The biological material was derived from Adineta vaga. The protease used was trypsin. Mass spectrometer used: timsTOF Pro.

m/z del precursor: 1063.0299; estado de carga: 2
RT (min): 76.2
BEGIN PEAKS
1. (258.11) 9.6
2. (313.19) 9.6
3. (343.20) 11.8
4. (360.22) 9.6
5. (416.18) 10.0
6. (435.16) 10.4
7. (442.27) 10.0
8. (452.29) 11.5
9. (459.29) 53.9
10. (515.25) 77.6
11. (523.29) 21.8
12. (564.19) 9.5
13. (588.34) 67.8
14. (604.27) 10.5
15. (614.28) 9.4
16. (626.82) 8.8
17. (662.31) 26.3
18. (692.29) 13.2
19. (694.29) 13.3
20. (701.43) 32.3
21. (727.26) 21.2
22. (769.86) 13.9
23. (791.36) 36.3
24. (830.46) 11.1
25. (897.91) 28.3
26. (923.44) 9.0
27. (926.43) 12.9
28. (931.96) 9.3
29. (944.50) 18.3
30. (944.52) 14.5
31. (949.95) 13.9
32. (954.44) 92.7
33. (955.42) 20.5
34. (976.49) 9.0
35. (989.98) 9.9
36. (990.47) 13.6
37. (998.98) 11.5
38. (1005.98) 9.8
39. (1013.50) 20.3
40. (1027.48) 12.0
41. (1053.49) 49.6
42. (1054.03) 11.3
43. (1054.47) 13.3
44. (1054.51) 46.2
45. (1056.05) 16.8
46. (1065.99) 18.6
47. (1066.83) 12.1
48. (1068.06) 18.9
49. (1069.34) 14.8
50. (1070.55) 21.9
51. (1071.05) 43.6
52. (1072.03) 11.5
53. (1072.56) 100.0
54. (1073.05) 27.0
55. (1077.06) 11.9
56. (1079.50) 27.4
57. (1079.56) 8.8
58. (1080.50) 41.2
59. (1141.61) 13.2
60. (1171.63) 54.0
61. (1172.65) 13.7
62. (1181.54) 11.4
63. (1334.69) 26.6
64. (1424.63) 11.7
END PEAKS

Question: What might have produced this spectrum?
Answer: VKDGN[Deamidated]FEYVQNEIEQLAK [98%]

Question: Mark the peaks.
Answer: 258.11 [internal EQ] | 313.19 [internal QLA] | 343.20 [b3] | 416.18 [internal KDGN[Deamidated]] | 442.27 [y4-NH3] | 459.29 [y4] | 515.25 [b5] | 588.34 [y5] | 662.31 [b6] | 701.43 [y6] | 791.36 [b7] | 830.46 [y7] | 897.91 [b15++] | 944.50 [y8] | 954.44 [b16++] | 989.98 [b17++] | 990.47 [b17++ isotope] | 1013.50 [y17++] | 1053.49 [b9] | 1054.03 [p-H2O++] | 1054.51 [p-NH3++] | 1072.56 [y9] | 1171.63 [y10] | 1181.54 [b10] | 1334.69 [y11] | 1424.63 [b12]

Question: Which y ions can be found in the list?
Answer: y4, y5, y6, y7, y8, y9, y10, y11 and y17.

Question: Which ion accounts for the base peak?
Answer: m/z 1072.56 corresponds to y9, i.e. the last 9 residues (QNEIEQLAK), charge 1+.

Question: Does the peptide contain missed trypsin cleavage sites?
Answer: The number of missed sites is 1: after K2.